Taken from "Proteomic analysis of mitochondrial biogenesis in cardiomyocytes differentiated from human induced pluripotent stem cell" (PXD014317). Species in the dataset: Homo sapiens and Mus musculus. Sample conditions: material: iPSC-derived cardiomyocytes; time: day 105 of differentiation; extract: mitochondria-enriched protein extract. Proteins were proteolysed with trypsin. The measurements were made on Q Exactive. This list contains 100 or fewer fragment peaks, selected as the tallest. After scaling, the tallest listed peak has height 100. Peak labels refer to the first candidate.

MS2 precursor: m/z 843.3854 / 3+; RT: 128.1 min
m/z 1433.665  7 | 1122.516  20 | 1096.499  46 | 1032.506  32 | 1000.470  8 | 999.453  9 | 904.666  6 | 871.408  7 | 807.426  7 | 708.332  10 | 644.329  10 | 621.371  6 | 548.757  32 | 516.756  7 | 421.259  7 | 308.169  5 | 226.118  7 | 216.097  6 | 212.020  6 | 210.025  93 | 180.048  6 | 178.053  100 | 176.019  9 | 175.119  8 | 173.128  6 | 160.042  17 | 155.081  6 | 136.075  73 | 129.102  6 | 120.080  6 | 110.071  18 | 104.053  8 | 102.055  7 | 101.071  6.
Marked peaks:
y1+ +R 175.119
y6+ 708.332
y7+ +Y 871.408
y9+ +GA 999.453
y10+ +P 1096.499
y10++ 548.757
b3+ +VAH 308.169
b4+ +I 421.259
b6+ +VT 621.371
b8+ +GE 807.426
y6-CH4SO+ 644.329
y10-CH4SO+ 1032.506
y10-CH4SO++ 516.756
b11-H2O+ 1122.516
internal PG 155.081
internal PGA 226.118
imm. E 102.055
imm. M 104.053
imm. H 110.071
imm. Y 136.075
Top candidate: VAHIVTGEMDSYEPGAYTEGVM(ox)R (probable, 90%)
Modifications: oxidation on M22 | Formula: C108H166N28O38S2 | Calculated monoisotopic mass: 2527.1359 Da | Mass error: -0.6 ppm | Matched intensity: 54% | Backbone bonds with an ion: 9 of 22 | Protein match: Catenin alpha-3 (CTNNA3, Q9UI47) | Species: Homo sapiens